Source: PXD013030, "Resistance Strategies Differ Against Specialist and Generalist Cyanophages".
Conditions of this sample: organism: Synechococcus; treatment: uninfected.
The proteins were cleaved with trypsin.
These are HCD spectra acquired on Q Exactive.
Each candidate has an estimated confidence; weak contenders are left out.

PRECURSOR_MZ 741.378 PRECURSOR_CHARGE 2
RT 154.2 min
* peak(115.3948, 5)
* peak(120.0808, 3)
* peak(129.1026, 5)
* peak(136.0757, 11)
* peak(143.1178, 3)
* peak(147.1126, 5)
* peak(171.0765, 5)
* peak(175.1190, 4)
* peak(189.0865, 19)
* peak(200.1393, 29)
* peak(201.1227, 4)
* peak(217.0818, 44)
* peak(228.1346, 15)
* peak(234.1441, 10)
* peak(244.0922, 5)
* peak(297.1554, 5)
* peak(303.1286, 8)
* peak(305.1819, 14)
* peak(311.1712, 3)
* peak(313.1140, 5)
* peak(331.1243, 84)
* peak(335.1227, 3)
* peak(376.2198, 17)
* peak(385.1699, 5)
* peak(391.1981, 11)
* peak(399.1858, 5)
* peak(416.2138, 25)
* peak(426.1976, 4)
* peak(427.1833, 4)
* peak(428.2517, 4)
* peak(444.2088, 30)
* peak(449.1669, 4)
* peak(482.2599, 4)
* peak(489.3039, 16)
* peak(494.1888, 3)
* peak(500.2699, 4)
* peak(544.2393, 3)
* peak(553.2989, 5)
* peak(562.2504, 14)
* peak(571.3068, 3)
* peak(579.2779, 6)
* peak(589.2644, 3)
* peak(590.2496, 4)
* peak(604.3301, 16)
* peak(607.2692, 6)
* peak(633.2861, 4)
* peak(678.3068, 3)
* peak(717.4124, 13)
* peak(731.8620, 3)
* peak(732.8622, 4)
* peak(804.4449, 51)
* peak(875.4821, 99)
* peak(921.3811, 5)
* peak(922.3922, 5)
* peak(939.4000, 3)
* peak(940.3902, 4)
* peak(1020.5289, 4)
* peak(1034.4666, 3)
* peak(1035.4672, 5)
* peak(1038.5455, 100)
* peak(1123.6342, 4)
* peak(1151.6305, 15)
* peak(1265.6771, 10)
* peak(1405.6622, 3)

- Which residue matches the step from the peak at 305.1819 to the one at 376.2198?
  With a residue mass of 71.0371, alanine (A) matches the gap of 71.0379.

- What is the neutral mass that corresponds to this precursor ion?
  A neutral mass of 1480.741 Da follows from (m/z − 1.00728) × 2.

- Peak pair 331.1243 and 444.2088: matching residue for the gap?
  Gap of 113.0845 observed, consistent with residue mass 113.0841 for leucine or isoleucine (L/I).

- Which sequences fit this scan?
  * SENLYASIDLAASK, probability 0.99

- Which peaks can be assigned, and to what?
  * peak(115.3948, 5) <none>
* peak(120.0808, 3) <none>
* peak(129.1026, 5) <y(1)-H2O>
* peak(136.0757, 11) <imm(Y)>
* peak(143.1178, 3) <none>
* peak(147.1126, 5) <y(1)>
* peak(171.0765, 5) <none>
* peak(175.1190, 4) <none>
* peak(189.0865, 19) <a(2)>
* peak(200.1393, 29) <NL-CO internal>
* peak(201.1227, 4) <SI internal>
* peak(217.0818, 44) <b(2)>
* peak(228.1346, 15) <NL internal>
* peak(234.1441, 10) <y(2)>
* peak(244.0922, 5) <EN internal>
* peak(297.1554, 5) <none>
* peak(303.1286, 8) <a(3)>
* peak(305.1819, 14) <y(3)>
* peak(311.1712, 3) <none>
* peak(313.1140, 5) <b(3)-H2O>
* peak(331.1243, 84) <b(3)>
* peak(335.1227, 3) <none>
* peak(376.2198, 17) <y(4)>
* peak(385.1699, 5) <none>
* peak(391.1981, 11) <NLY internal>
* peak(399.1858, 5) <none>
* peak(416.2138, 25) <a(4)>
* peak(426.1976, 4) <b(4)-H2O>
* peak(427.1833, 4) <b(4)-NH3>
* peak(428.2517, 4) <none>
* peak(444.2088, 30) <b(4)>
* peak(449.1669, 4) <none>
* peak(482.2599, 4) <none>
* peak(489.3039, 16) <y(5)>
* peak(494.1888, 3) <none>
* peak(500.2699, 4) <none>
* peak(544.2393, 3) <none>
* peak(553.2989, 5) <none>
* peak(562.2504, 14) <none>
* peak(571.3068, 3) <none>
* peak(579.2779, 6) <a(5)>
* peak(589.2644, 3) <b(5)-H2O>
* peak(590.2496, 4) <b(5)-NH3>
* peak(604.3301, 16) <y(6)>
* peak(607.2692, 6) <b(5)>
* peak(633.2861, 4) <none>
* peak(678.3068, 3) <b(6)>
* peak(717.4124, 13) <y(7)>
* peak(731.8620, 3) <none>
* peak(732.8622, 4) <p-NH3^2>
* peak(804.4449, 51) <y(8)>
* peak(875.4821, 99) <y(9)>
* peak(921.3811, 5) <none>
* peak(922.3922, 5) <none>
* peak(939.4000, 3) <none>
* peak(940.3902, 4) <none>
* peak(1020.5289, 4) <y(10)-H2O>
* peak(1034.4666, 3) <none>
* peak(1035.4672, 5) <none>
* peak(1038.5455, 100) <y(10)>
* peak(1123.6342, 4) <none>
* peak(1151.6305, 15) <y(11)>
* peak(1265.6771, 10) <y(12)>
* peak(1405.6622, 3) <none>

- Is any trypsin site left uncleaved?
  None present.

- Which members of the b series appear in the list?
  b2, b3, b4, b5 and b6.